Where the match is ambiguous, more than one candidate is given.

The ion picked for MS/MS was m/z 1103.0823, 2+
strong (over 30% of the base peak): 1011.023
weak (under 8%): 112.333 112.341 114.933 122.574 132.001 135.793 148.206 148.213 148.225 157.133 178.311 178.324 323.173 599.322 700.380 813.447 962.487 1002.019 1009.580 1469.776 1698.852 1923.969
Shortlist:
  ALPPQTGAGGGTSTPVLTPAQQR: 90%
Molecular formula: C94H157N29O32
Theoretical neutral mass: 2204.1549 Da
Intensity explained: 84%
Precursor neutral mass: 2204.150 Da
Ion assignments:
157.13,a2
599.32,y5
700.38,y6
813.45,y7
962.49,y20^2+
1002.02,y21-H2O^2+
1009.58,y9
1011.02,y21^2+
1469.78,y15
1698.85,y18
1923.97,y20

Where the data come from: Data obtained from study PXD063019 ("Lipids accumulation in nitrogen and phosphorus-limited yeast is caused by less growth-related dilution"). The study covers Yarrowia lipolytica and Rhodotorula toruloides. Experimental condition: strain: IFO0880; material: cells; method: label-free data-dependent acquisition, Orbitrap Fusion Lumos. Protease: trypsin. The fragments were produced by HCD.